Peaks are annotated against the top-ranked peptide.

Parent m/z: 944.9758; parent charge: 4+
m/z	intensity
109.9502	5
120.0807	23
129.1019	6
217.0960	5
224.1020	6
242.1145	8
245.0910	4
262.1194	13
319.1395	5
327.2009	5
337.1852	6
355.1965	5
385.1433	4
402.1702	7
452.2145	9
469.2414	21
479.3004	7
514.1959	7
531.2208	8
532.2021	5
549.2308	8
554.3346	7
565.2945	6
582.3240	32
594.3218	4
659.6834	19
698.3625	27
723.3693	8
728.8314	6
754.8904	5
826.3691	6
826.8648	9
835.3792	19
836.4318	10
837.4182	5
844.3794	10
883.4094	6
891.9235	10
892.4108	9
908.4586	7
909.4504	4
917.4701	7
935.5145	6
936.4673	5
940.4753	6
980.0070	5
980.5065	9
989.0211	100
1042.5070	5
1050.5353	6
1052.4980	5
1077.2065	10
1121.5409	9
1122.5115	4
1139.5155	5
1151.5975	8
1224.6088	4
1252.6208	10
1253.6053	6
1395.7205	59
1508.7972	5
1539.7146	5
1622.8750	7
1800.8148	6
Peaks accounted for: y18²⁺ = 989.0211, y12 = 1395.7205, int PGSINL = 582.3240, y12²⁺ = 698.3625, imm. F = 120.0807, int PGSIN = 469.2414, y18³⁺ = 659.6834, b16-H2O²⁺ = 835.3792, b2 = 262.1194, b17-H2O²⁺ = 891.9235, b16²⁺ = 844.3794, b17-NH3²⁺ = 892.4108, y18-NH3²⁺ = 980.5065, y6 = 723.3693, y10 = 1151.5975, b5 = 549.2308, b5-H2O = 531.2208, int PGS = 242.1145, y4 = 479.3004, b4-H2O = 402.1702, y8 = 935.5145, b13²⁺ = 728.8314, y9 = 1050.5353, b17 = 1800.8148, y1-H2O = 129.1019, y17²⁺ = 940.4753, int PGS-H2O = 224.1020, y18-H2O²⁺ = 980.0070, y13²⁺ = 754.8904, int GSIP = 355.1965, b3 = 319.1395, b5-NH3 = 532.2021, b10-H2O = 1139.5155, y13 = 1508.7972, b2-NH3 = 245.0910, y5 = 594.3218
Likeliest peptide: FNGTEPEPREDLASGSIPGSINLPFTDVLEDGKFK
Reliability: 0.90
Modifications: none | Molecular formula: C168H258N42O57 | Theoretical neutral mass: 3775.8581 Da | Intensity explained: 74% | Bond coverage: 15 of 34 | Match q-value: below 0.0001 | Organism: Cellulophaga lytica | Precursor neutral mass: 3775.874 Da

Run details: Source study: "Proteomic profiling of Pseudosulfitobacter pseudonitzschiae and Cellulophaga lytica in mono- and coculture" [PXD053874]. Organisms in this study: Cellulophaga lytica and Pseudosulfitobacter pseudonitzschiae. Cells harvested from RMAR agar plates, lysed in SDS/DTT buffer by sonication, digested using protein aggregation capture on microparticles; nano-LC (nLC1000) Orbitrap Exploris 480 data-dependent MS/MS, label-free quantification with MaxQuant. Cleavage enzyme: trypsin. Instrument: Orbitrap Exploris 480; fragmentation: HCD.